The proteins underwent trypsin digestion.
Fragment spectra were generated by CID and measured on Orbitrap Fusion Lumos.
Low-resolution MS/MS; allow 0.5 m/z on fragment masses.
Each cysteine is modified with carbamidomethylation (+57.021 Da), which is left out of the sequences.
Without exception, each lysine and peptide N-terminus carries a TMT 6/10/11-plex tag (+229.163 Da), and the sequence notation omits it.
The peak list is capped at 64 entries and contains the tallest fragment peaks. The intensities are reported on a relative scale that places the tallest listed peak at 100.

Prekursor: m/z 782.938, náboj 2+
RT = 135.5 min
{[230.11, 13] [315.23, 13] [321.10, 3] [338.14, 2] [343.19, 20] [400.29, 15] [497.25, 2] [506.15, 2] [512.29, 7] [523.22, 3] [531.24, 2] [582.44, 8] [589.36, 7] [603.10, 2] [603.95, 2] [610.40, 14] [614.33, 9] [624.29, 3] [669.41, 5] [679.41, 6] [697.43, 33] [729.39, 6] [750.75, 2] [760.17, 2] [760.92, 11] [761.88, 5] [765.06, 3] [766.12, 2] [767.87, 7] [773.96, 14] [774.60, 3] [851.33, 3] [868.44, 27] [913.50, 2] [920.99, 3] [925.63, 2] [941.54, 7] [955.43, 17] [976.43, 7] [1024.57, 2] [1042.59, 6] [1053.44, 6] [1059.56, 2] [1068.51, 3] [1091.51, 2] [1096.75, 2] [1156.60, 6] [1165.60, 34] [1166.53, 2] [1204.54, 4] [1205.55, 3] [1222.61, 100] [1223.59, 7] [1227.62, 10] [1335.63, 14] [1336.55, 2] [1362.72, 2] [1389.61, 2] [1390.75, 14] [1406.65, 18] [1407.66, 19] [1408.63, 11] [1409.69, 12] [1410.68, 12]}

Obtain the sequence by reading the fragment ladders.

The precursor is at m/z 782.938, its charge is 2+, and its neutral mass is 1563.861 Da.

Stepping through the y ions from the C-terminus, beginning from water plus a proton (19.018):
y2 338.14: +319.12 = a mass that would fit R + Y
y4 523.22: +185.08 = a mass that would fit A + N, or G + Q
y5 624.29: +101.07 = T
y7 868.44: +244.15 = a mass that would fit D + E, or F + P, or L/I + M, or M(+15.99) + P
y8 955.43: +86.99 = S
y9 1068.51: +113.08 = L/I
y10 1165.60: +97.09 = P
y11 1222.61: +57.01 = G
Beyond the last y ion, up to the whole peptide (MH+): 342.26 = L/I with the terminal +229.16

From the N-terminus, the b series, with one proton (1.007) as its origin:
b1 343.19: +342.18 = L/I with the terminal +229.16
b2 400.29: +57.10 = G
b3 497.25: +96.96 = P
b4 610.40: +113.15 = L/I
b5 697.43: +87.03 = S
b7 941.54: +244.11 = a mass that would fit D + E, or F + P, or L/I + M, or M(+15.99) + P
b8 1042.59: +101.05 = T
b9 1156.60: +114.01 = N
b10 1227.62: +71.02 = A
b11 1390.75: +163.13 = Y
From the last b ion up to MH+ less water: 156.11 = R

What the steps support is LGPLS[244.11 Da]TNAYR; they leave the rest open. Read L as L or I.

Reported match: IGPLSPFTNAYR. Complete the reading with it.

PF accounts for the 244.11 gap (calc. 244.121).
Whole peptide: calculated 1563.861 Da, measured 1563.861.

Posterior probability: 0.99
Assignments: {"a1": 315.23, "y2-NH3": 321.10, "y2": 338.14, "b1": 343.19, "b2": 400.29, "b3": 497.25, "y4-NH3": 506.15, "y4": 523.22, "a4": 582.44, "b4": 610.40, "y5": 624.29, "a5": 669.41, "b5-H2O": 679.41, "b5": 697.43, "p-H2O²⁺": 773.96, "y7-NH3": 851.33, "y7": 868.44, "a7": 913.50, "b7": 941.54, "y8": 955.43, "b8-H2O": 1024.57, "b8": 1042.59, "y9": 1068.51, "b9": 1156.60, "y10": 1165.60, "y10 isotope": 1166.53, "y11-H2O": 1204.54, "y11": 1222.61, "y11 isotope": 1223.59, "b10": 1227.62, "a11": 1362.72, "b11": 1390.75}